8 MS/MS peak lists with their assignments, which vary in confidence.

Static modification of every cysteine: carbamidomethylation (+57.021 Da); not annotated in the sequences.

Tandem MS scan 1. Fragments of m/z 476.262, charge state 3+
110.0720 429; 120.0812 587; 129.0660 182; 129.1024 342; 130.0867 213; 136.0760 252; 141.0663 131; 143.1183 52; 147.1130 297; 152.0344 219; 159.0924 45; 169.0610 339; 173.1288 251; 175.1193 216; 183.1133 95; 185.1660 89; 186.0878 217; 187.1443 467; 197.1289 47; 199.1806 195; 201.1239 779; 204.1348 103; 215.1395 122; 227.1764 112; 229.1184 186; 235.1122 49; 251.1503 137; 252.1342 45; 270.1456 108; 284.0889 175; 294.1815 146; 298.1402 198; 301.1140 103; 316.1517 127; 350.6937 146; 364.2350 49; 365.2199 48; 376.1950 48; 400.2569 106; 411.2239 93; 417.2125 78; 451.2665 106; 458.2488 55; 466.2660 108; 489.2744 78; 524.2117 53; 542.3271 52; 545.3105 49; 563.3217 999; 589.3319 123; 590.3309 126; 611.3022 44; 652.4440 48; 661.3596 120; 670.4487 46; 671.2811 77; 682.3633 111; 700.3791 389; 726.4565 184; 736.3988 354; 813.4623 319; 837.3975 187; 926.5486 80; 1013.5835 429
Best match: GQDLSILHPTAFK, 0.99
Calculated mass: 1425.7616 Da; Explained intensity: 68%; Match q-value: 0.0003; Source protein: Short-chain dehydrogenase/reductase 3 (SMACR_00403, A0A8S8ZT42)
Marked peaks: 110.0720 (imm(H)); 120.0812 (imm(F)); 129.1024 (y_1-H2O); 130.0867 (y_1-NH3); 147.1130 (y_1); 169.0610 (b_2-NH3); 173.1288 (internal LS-CO); 183.1133 (y_3^2+); 186.0878 (b_2); 199.1806 (internal IL-CO); 201.1239 (internal LS); 227.1764 (internal IL); 229.1184 (internal DL); 251.1503 (internal LH); 252.1342 (internal PTA-H2O); 270.1456 (internal PTA); 284.0889 (b_3-NH3); 294.1815 (y_2); 298.1402 (internal DLS-H2O); 301.1140 (b_3); 316.1517 (internal DLS); 350.6937 (y_6^2+); 364.2350 (internal ILH); 365.2199 (y_3); 417.2125 (internal PTAF); 451.2665 (internal SILH); 466.2660 (y_4); 545.3105 (y_5-H2O); 563.3217 (y_5); 682.3633 (y_6-H2O); 700.3791 (y_6); 813.4623 (y_7); 926.5486 (y_8); 1013.5835 (y_9)

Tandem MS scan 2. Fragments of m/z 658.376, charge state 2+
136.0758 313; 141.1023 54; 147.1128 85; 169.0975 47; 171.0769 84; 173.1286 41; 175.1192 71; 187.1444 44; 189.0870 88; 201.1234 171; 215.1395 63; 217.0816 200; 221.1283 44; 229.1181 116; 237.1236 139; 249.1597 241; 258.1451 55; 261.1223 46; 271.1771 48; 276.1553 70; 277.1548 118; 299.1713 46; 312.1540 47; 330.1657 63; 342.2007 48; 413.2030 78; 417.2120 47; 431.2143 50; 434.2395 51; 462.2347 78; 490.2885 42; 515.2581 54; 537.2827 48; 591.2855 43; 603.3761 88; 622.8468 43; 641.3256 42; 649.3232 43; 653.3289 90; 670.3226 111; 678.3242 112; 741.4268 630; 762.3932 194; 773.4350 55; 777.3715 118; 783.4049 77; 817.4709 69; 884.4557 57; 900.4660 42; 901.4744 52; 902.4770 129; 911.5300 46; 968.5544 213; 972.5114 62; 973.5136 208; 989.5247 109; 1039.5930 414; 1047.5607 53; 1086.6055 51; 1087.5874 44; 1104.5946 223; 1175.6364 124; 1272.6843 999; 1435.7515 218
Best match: LYAGGIPENILR, 0.90
Calculated mass: 1314.7296 Da; Explained intensity: 31%; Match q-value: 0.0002; Source protein: mitogen-activated protein kinase kinase (SMACR_01279, A0A8S8ZUP6)
Marked peaks: 136.0758 (imm(Y)); 175.1192 (y_1); 249.1597 (a_2); 271.1771 (y_2-NH3); 277.1548 (b_2); 299.1713 (internal AGGI); 434.2395 (a_5); 462.2347 (b_5); 741.4268 (y_6); 783.4049 (b_8-H2O); 911.5300 (y_8); 968.5544 (y_9); 1039.5930 (y_10)

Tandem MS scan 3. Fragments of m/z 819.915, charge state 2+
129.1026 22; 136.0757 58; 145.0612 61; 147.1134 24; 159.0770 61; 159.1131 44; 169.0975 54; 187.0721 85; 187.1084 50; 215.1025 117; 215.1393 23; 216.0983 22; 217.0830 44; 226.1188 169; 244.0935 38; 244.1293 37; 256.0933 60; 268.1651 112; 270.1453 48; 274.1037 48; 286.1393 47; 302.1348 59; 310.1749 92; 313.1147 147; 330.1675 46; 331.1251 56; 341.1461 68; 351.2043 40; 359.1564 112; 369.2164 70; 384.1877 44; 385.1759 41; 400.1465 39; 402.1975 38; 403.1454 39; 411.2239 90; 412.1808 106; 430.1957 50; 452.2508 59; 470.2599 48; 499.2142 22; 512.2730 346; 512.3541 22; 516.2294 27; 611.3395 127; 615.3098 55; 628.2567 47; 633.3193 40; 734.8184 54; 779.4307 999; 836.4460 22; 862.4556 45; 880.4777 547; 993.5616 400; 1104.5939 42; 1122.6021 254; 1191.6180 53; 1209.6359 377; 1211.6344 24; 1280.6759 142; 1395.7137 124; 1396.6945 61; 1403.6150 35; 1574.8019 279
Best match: KDICRNGGTLFTEK, 0.60; or another sequence or form, 0.40
Marked peaks: 129.1026 (y_1-H2O); 147.1134 (y_1); 226.1188 (b_2-H2O); 244.1293 (b_2); 1104.5939 (y_10-H2O); 1122.6021 (y_10); 1395.7137 (y_12)

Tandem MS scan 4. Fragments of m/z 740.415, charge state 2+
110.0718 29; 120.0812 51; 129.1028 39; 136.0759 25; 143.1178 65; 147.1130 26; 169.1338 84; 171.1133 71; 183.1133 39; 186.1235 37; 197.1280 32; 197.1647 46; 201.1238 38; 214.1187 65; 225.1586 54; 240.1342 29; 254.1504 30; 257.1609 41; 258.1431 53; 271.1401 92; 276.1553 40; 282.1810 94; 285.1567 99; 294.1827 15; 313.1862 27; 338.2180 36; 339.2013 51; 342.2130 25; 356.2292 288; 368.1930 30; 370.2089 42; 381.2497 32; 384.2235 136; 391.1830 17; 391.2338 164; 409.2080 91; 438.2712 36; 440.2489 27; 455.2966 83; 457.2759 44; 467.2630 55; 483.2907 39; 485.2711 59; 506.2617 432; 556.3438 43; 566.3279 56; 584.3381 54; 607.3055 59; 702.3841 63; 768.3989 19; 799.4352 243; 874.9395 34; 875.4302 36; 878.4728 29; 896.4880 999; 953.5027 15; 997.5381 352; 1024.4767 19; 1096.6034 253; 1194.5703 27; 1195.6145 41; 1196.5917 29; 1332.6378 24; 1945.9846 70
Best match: GLGGVVTPPPVDPFK, 0.99
Calculated mass: 1478.8133 Da; Explained intensity: 75%; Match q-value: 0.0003; Source protein: 3-hydroxy-3-methylglutaryl coenzyme A reductase (SMACR_01392, A0A8S8ZVW0)
Marked peaks: 120.0812 (imm(F)); 129.1028 (y_1-H2O); 143.1178 (a_2); 147.1130 (y_1); 169.1338 (internal PV-CO); 171.1133 (b_2); 183.1133 (internal VT-H2O); 197.1280 (internal PV); 201.1238 (internal VT); 214.1187 (internal GGV); 257.1609 (a_4); 285.1567 (b_4); 294.1827 (y_2); 313.1862 (internal GGVV); 356.2292 (a_5); 384.2235 (b_5); 391.2338 (y_3); 409.2080 (internal PPVD); 455.2966 (a_6); 483.2907 (b_6); 506.2617 (y_4); 556.3438 (a_7); 566.3279 (b_7-H2O); 584.3381 (b_7); 702.3841 (y_6); 799.4352 (y_7); 878.4728 (y_8-H2O); 896.4880 (y_8); 997.5381 (y_9); 1096.6034 (y_10)

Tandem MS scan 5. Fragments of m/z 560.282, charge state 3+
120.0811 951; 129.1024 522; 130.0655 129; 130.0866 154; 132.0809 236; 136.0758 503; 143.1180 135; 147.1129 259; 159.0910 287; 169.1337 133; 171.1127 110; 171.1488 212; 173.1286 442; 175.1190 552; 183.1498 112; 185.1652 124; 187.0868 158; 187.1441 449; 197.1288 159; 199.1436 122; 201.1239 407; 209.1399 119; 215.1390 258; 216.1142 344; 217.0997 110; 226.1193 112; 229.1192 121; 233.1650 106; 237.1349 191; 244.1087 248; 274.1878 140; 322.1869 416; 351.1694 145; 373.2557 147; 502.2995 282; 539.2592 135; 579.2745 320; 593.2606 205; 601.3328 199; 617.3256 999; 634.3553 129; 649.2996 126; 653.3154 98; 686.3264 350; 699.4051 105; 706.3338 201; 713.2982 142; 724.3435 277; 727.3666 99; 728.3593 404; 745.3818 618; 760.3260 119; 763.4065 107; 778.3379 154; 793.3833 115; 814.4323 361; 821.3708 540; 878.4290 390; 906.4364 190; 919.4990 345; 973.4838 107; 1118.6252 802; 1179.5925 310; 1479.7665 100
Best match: DKEYGIDLQDEVVR, 0.99
Calculated mass: 1677.8210 Da; Explained intensity: 30%; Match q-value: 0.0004; Source protein: NAD(P) transhydrogenase, mitochondrial (SMACR_03203, A0A8S9A1A7)
Marked peaks: 136.0758 (imm(Y)); 175.1190 (y_1); 187.0868 (b_3^2+); 226.1193 (b_2-H2O); 274.1878 (y_2); 373.2557 (y_3); 502.2995 (y_4); 593.2606 (b_5); 617.3256 (y_5); 706.3338 (b_6); 727.3666 (y_6-H2O); 728.3593 (y_6-NH3); 745.3818 (y_6); 821.3708 (b_7); 973.4838 (y_8)

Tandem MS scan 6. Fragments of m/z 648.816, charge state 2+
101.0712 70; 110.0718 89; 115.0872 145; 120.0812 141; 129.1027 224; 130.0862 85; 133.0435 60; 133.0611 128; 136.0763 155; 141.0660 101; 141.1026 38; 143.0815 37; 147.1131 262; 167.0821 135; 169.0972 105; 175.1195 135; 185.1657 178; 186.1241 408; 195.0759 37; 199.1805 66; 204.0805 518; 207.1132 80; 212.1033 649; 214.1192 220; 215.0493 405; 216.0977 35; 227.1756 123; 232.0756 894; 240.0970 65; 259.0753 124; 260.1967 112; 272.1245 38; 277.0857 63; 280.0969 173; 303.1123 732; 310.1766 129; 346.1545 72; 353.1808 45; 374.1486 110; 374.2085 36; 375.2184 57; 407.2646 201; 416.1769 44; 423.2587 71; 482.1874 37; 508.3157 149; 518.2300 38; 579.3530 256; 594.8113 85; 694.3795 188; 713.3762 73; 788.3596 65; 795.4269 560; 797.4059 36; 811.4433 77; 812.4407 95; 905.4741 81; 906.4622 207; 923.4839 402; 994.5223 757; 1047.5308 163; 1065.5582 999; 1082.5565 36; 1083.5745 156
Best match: ACAAQTDATFLK, 0.99
Calculated mass: 1295.6180 Da; Explained intensity: 61%; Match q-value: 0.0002; Source protein: 26S proteasome regulatory subunit 6A (SMACR_07333, A0A8S8ZH55)
Marked peaks: 101.0712 (imm(Q)); 115.0872 (internal AA-CO); 120.0812 (imm(F)); 129.1027 (y_1-H2O); 130.0862 (y_1-NH3); 133.0435 (imm(C(cam))); 143.0815 (internal AA); 147.1131 (y_1); 204.0805 (a_2); 232.0756 (b_2); 260.1967 (y_2); 303.1123 (b_3); 346.1545 (a_4); 374.1486 (b_4); 407.2646 (y_3); 416.1769 (internal AQTD); 508.3157 (y_4); 579.3530 (y_5); 694.3795 (y_6); 795.4269 (y_7); 905.4741 (y_8-H2O); 906.4622 (y_8-NH3); 923.4839 (y_8); 994.5223 (y_9); 1065.5582 (y_10)

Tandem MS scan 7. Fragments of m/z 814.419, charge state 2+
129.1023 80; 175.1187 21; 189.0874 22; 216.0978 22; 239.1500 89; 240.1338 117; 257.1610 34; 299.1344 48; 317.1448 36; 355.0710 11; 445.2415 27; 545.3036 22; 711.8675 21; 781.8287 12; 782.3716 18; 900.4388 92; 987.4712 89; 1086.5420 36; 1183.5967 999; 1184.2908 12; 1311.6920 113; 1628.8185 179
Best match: TSQKPVSPEEGEALR, 0.99
Calculated mass: 1626.8213 Da; Explained intensity: 75%; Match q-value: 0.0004; Source protein: RHO1 protein (SMACR_06239, A0A8S8ZPP4)
Marked peaks: 175.1187 (y_1); 189.0874 (b_2); 216.0978 (internal SQ); 257.1610 (internal QK); 299.1344 (b_3-H2O); 317.1448 (b_3); 445.2415 (b_4); 545.3036 (y_5); 711.8675 (y_13-NH3^2+); 900.4388 (y_8); 987.4712 (y_9); 1086.5420 (y_10); 1183.5967 (y_11); 1311.6920 (y_12)

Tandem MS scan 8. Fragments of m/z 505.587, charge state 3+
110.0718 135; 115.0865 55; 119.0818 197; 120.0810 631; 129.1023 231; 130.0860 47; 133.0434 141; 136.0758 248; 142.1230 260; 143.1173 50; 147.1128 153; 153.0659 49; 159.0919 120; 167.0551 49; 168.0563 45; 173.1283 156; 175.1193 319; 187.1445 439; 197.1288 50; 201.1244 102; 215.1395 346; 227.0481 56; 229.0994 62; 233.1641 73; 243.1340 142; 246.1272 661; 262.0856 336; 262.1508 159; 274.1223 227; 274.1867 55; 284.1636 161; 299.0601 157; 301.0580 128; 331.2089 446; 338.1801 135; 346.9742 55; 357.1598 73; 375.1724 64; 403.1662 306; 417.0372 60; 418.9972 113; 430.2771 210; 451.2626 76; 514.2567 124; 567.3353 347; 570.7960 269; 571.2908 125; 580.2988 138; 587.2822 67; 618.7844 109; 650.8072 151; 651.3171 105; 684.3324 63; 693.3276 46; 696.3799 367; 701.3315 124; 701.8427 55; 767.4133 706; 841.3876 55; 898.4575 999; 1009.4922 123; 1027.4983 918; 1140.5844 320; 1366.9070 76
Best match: ITCLEMAEHVGVR, 0.99
Calculated mass: 1513.7381 Da; Explained intensity: 65%; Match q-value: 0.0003; Source protein: sphingolipid C(9)-methyltransferase (SMACR_02133, A0A8S8ZW78)
Marked peaks: 110.0718 (imm(H)); 133.0434 (imm(C(cam))); 175.1193 (y_1); 187.1445 (a_2); 197.1288 (b_2-H2O); 215.1395 (b_2); 243.1340 (internal LE); 246.1272 (internal CL-CO); 262.0856 (internal TC); 274.1223 (internal CL); 274.1867 (y_2); 331.2089 (y_3); 357.1598 (b_3-H2O); 375.1724 (b_3); 403.1662 (internal CLE); 430.2771 (y_4); 514.2567 (y_9^2+); 567.3353 (y_5); 570.7960 (y_10^2+); 650.8072 (y_11^2+); 696.3799 (y_6); 701.3315 (y_12^2+); 767.4133 (y_7); 898.4575 (y_8); 1009.4922 (y_9-H2O); 1027.4983 (y_9); 1140.5844 (y_10)

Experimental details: The sample was taken from Sordaria macrospora. Digested with trypsin. Mass spectrometer: Q Exactive HF. The software merged each recognised isotope cluster into one peak at charge 1.